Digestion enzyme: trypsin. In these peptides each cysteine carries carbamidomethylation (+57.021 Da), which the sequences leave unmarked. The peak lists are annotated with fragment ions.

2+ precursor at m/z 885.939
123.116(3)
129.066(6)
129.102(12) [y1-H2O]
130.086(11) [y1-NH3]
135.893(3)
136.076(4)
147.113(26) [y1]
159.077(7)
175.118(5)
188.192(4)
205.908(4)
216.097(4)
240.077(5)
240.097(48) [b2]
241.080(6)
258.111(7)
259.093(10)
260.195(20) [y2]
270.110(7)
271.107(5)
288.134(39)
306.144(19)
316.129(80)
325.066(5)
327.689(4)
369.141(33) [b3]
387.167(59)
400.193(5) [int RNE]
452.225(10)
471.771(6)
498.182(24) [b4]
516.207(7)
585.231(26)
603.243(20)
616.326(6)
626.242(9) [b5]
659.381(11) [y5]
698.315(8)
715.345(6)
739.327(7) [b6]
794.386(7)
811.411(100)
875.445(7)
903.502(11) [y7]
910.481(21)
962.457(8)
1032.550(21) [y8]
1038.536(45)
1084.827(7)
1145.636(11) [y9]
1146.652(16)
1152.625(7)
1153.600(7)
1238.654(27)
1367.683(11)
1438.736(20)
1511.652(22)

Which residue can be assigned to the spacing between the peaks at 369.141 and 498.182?
Gap: 129.041 | Match: glutamate (E) | Residue mass: 129.043

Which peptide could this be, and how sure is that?
(-17.03)-QQEEQLEMLRNELK
Confidence: 99%
Close rivals: none close

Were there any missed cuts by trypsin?
Yes, 1: after R10.

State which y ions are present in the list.
y1, y2, y5, y7, y8 and y9.

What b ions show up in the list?
b2, b3, b4, b5 and b6.